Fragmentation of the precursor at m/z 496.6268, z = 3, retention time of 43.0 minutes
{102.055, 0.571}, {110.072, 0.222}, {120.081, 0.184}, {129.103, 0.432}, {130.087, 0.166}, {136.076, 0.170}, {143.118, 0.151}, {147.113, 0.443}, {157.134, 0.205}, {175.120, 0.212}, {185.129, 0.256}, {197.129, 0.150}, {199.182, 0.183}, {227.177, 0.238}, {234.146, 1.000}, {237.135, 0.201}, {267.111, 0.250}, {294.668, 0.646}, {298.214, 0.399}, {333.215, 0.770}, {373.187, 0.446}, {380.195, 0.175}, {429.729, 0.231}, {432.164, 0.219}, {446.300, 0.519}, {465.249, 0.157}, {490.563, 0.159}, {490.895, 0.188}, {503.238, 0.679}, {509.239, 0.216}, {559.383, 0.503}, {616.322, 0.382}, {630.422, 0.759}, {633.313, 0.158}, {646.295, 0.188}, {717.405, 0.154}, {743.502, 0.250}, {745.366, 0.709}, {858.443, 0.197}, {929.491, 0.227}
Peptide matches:
- VHHEIELALIVSK, 0.99
Modified residues: none
Chemical formula: C68H114N18O19
Precursor error: +5.2 ppm
Bonds covered: 10 of 12
Measured neutral mass: 1486.859 Da
Peak annotations: {"234.146": "y2", "333.215": "y3", "630.422": "y6", "745.366": "b6", "503.238": "b4", "102.055": "immonium E", "446.300": "y4", "559.383": "y5", "373.187": "b6++", "147.113": "y1", "129.103": "y1-H2O", "298.214": "internal LAL", "616.322": "b5", "185.129": "internal LA", "267.111": "internal HE", "743.502": "y7", "227.177": "internal LI", "429.729": "b7++", "929.491": "b8", "110.072": "immonium H", "509.239": "internal HEIE", "157.134": "internal LA-CO", "237.135": "b2", "858.443": "b7", "199.182": "internal LI-CO", "380.195": "internal HEI", "130.087": "y1-NH3", "465.249": "b8++"}

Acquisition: Species sampled: Saccharomyces cerevisiae. Percoll-gradient purified mitochondria from YPGlyA-grown cells, guanidine lysis, acetone precipitation, tryptic digestion; Evosep One with Orbitrap Exploris 480, DDA positive mode; searches include phosphoadenosine (HKSTY) and phosphorylation variable modifications. The sample: material: mitochondria; genotype: fmp40 deletion; method: Orbitrap Exploris 480, DDA positive mode. Peptides were generated by digestion with trypsin. Fragmentation type: HCD.